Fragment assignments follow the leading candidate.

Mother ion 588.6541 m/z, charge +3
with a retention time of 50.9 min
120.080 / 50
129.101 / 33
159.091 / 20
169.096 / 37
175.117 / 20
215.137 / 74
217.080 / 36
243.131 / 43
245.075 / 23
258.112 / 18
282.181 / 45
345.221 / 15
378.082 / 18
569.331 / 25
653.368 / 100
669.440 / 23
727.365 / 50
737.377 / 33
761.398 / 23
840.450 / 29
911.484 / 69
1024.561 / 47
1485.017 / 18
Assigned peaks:
175.117: y1
345.221: y3
727.365: y6
840.450: y7
911.484: y8
1024.561: y9
569.331: y10^2+
653.368: y12^2+
761.398: y14^2+
243.131: b2
215.137: a2
169.096: internal PA
217.080: internal ES
282.181: internal PAL
Interpretation: LESEPALIALHNMLGR 99%
Mods: none; Calculated mass: 1762.9400 Da; Precursor mass error: +0.3 ppm; Cleavages seen: 9 of 15; Measured neutral mass: 1762.940 Da

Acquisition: The protease here was trypsin. Tandem mass spectra were obtained on Orbitrap Exploris 480 by means of HCD fragmentation.